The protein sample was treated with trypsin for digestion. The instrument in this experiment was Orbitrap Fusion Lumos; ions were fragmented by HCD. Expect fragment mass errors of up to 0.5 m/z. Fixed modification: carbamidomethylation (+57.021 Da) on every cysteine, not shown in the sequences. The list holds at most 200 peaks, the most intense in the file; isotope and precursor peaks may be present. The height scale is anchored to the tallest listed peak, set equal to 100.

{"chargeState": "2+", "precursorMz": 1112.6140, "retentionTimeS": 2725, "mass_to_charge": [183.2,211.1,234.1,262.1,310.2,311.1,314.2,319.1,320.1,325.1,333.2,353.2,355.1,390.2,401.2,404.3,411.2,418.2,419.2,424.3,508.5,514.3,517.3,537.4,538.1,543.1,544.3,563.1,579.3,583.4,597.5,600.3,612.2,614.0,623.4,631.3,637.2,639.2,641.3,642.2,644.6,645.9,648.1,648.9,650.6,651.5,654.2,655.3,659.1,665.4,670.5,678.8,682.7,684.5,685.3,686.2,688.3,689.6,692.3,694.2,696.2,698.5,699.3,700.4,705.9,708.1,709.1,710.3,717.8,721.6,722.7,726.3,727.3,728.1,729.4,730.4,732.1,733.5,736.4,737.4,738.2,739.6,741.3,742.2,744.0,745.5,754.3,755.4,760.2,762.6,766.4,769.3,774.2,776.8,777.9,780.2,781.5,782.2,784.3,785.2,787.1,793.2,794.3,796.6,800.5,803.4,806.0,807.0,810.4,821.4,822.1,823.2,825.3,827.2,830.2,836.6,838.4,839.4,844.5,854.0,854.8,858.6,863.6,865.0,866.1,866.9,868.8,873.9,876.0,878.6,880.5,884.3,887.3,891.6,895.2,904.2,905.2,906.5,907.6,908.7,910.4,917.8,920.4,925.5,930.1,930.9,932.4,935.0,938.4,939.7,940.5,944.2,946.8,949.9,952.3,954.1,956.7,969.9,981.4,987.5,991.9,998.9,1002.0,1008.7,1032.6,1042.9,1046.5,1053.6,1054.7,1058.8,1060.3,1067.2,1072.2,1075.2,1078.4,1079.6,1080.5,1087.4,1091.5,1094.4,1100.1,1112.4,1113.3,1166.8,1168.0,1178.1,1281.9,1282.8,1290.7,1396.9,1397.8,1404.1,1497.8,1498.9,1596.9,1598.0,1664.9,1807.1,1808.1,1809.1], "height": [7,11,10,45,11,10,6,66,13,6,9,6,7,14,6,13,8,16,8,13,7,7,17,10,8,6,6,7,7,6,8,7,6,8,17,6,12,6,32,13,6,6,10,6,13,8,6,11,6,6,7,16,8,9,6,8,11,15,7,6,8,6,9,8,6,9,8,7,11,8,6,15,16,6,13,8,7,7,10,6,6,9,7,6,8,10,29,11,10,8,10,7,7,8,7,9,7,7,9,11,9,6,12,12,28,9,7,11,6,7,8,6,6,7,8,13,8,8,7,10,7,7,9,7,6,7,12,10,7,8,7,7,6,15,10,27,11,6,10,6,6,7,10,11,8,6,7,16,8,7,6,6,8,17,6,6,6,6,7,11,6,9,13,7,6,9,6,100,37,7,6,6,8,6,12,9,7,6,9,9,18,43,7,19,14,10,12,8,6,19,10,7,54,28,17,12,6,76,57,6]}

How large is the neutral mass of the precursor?
That works out to 2223.213 Da: (m/z − 1.00728) × 2.

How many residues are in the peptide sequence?
Peptide length = 22 residues.

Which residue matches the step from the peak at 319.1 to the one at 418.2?
Measured gap 99.1 versus residue mass 99.1: a match to valine (V).

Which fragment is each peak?
1053.6 (y11), 1807.1 (y18), 319.1 (b3), 1808.1 (y18 13C), 1497.8 (y15), 262.1 (b2), 1054.7 (y11 13C), 641.3 (y13 2+), 1498.9 (y15 13C), 800.5 (y8), 904.2 (y18 2+), 1166.8 (y12), 1396.9 (y14), 517.3 (y5), 1596.9 (y16), 727.3 (b7), 418.2 (b4), 390.2 (a4), 1168.0 (y12 13C), 404.3 (y4), 729.4 (y7), 1598.0 (y16 13C), 1281.9 (y13), 925.5 (b9-H2O), 234.1 (a2), 1397.8 (y14 13C), 730.4 (y7 13C), 1282.8 (y13 13C), 600.3 (a6), 728.1 (b7 13C), 401.2 (b4-NH3), 956.7 (y10), 810.4 (b8-H2O)

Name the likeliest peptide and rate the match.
{"NFGVPLVTDDIPGVAVIIGEAK": 0.99}